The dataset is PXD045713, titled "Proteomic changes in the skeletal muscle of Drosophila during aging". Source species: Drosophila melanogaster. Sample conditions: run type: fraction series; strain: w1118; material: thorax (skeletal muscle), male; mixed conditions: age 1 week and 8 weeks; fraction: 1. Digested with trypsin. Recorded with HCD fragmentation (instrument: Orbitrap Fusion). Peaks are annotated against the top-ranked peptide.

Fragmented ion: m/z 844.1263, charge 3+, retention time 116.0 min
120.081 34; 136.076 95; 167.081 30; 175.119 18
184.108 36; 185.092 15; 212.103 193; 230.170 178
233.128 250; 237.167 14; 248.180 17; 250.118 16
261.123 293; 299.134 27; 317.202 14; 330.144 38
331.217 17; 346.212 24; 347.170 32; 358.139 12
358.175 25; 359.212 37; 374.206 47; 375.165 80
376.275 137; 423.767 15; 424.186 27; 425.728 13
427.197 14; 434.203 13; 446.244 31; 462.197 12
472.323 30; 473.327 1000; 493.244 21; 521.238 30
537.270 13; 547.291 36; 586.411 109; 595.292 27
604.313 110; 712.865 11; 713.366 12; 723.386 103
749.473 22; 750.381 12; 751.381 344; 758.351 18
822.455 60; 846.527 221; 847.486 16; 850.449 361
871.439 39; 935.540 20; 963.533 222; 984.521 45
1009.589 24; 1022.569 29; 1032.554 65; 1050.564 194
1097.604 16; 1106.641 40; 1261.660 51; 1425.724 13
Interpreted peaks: {"376.275": "y1+", "473.327": "y2+", "237.167": "y2++", "586.411": "y3+", "749.473": "y4+", "846.527": "y5+", "423.767": "y5++", "1009.589": "y6+", "1106.641": "y7+", "359.212": "b1+", "446.244": "b2+", "547.291": "b3+", "604.313": "b4+", "751.381": "b5+", "850.449": "b6+", "963.533": "b7+", "1050.564": "b8+", "1261.660": "b10+", "1032.554": "b8-H2O+", "331.217": "a1+", "723.386": "a5+", "822.455": "a6+", "935.540": "a7+", "1022.569": "a8+", "167.081": "SP-H2O internal", "184.108": "PN-CO internal", "185.092": "SP internal", "212.103": "PN internal", "233.128": "YP-CO internal", "261.123": "YP internal", "299.134": "SPN internal", "358.175": "PYP internal", "374.206": "PYI internal", "375.165": "PNY internal", "424.186": "YPY internal", "462.197": "SPNY internal", "521.238": "YPYP internal", "537.270": "YPYI internal", "120.081": "F immonium", "136.076": "Y immonium", "230.170": "whole tag"}
Best candidate: [TMT6plex]-ESTGFVLSPNYPYPYIPK[TMT6plex]
Estimated confidence: high
Other possibilities: none found
Monoisotopic mass: 2529.3561 Da
Precursor mass error: +0.4 ppm
Matched intensity: 91%
Observed mass: 2529.357 Da
Order taken from the database: P9-N10